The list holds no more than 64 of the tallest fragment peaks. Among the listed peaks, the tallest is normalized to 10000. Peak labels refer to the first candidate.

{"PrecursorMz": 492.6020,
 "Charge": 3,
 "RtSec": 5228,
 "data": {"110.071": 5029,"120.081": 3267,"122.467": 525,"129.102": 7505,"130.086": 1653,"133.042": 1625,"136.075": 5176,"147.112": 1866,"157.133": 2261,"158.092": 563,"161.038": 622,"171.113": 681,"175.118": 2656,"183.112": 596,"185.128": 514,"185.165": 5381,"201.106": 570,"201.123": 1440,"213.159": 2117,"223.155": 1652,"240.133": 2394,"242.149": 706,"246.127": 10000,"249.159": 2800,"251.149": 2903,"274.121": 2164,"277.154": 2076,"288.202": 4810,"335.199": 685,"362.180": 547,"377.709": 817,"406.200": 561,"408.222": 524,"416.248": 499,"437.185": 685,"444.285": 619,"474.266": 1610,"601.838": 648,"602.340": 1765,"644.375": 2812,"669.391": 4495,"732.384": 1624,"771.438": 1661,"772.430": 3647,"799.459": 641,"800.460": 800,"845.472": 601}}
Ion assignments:
147.112 y1
444.285 y4
669.391 y7
335.199 y7²⁺
601.838 y11²⁺
274.121 b2
437.185 b3
129.102 y1-H2O
130.086 y1-NH3
249.159 y5-H2O²⁺
133.042 a1
246.127 a2
136.075 immonium Y
Candidate: C(+57.02)IYLEKPGAPTVK
Est. probability: 90%
Modified residues: carbamidomethylation on C1 | Elemental formula: C67H110N16O19S | Calculated monoisotopic mass: 1474.7854 Da | Error: -0.8 ppm | Matched intensity: 40% | Bond coverage: 5 of 12 | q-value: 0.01 | Precursor neutral mass: 1474.784 Da

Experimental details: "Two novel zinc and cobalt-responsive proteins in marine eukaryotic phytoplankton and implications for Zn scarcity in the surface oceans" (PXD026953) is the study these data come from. Conditions of this sample: organism: Thalassiosira pseudonana; strain: CCMP1335; material: whole cells; treatment: zinc added (no cobalt); time: log phase; medium: EDTA-buffered trace metal seawater medium. The enzyme used for digestion was trypsin. The experiment used Q Exactive as its mass spectrometer.